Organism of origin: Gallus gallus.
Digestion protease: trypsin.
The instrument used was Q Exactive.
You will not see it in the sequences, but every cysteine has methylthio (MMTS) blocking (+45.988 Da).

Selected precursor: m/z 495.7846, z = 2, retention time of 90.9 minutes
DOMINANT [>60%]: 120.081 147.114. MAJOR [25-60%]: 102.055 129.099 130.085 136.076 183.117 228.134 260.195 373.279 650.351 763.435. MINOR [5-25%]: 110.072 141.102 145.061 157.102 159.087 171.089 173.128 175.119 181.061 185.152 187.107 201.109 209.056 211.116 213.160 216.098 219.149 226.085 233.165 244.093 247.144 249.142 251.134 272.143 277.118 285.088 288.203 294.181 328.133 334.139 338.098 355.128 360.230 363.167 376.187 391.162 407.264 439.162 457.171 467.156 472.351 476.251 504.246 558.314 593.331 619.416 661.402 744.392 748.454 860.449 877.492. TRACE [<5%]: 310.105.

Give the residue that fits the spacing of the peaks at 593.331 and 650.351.
The gap comes to 57.020. The residue that fits is glycine (G), residue mass 57.021.

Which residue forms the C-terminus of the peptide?
K, lysine.

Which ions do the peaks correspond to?
147.11 y(1) +K
260.20 y(2) +I
407.26 y(3) +F
593.33 y(5) +GE
650.35 y(6) +G
763.44 y(7) +L
877.49 y(8) +N
228.13 b(2) +LN
130.09 y(1)-NH3
860.45 y(8)-NH3
244.09 int. GGE
334.14 int. GEF
391.16 int. GGEF
102.06 imm. E
120.08 imm. F

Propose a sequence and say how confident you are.
LNLGGEFIK
Probability: 99%

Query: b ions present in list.
b2.

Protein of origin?
Protein YIPF4 (YIPF4, Q5ZJD7), residues 44 to 52.

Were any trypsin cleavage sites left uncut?
Count: 0.

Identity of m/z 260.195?
The signal at m/z 260.195 is annotated y(2): the last 2 residues (IK), charge 1+.